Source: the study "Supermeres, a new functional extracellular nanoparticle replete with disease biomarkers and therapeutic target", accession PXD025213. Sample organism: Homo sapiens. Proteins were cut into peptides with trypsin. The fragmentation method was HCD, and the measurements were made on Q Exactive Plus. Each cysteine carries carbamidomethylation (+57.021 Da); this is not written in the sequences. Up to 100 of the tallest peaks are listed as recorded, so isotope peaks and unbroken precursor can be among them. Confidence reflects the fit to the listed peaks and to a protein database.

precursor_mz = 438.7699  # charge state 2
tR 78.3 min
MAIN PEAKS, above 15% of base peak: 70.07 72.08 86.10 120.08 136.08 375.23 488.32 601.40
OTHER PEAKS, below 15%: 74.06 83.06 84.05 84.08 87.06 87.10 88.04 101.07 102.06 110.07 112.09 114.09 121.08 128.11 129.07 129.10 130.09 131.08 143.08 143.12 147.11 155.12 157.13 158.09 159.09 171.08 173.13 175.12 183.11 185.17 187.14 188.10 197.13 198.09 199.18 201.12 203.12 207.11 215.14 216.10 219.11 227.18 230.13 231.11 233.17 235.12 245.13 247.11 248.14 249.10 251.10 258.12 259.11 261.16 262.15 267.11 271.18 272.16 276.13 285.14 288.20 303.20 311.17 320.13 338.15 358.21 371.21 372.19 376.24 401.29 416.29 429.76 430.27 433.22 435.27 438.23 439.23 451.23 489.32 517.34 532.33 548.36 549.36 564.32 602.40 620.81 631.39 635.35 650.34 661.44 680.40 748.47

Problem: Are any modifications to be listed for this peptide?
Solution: No reportable modification.

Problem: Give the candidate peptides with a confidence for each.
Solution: QFLLLSR
Reliability: 99%
Alternative assignments: -

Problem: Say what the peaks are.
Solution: 84.05 (imm(Q-NH3)); 86.10 (imm(L/I)); 87.10 (imm(L/I) iso1); 101.07 (a1); 112.09 (imm(R-NH3)); 120.08 (imm(F)); 121.08 (imm(F) iso1); 158.09 (y1-NH3); 173.13 (internal-LS-CO); 175.12 (y1); 183.11 (internal-LS-H2O); 199.18 (internal-LL-CO); 201.12 (internal-LS); 227.18 (internal-LL); 233.17 (internal-FL-CO); 245.13 (y2-NH3); 248.14 (a2); 258.12 (b2-H2O); 259.11 (b2-NH3); 261.16 (internal-FL); 262.15 (y2); 276.13 (b2); 358.21 (y3-NH3); 371.21 (b3-H2O); 372.19 (b3-NH3); 375.23 (y3); 376.24 (y3 iso1); 429.76 (precursor-H2O++); 430.27 (precursor-H2O++ iso1); 488.32 (y4); 489.32 (y4 iso1); 601.40 (y5); 602.40 (y5 iso1); 748.47 (y6)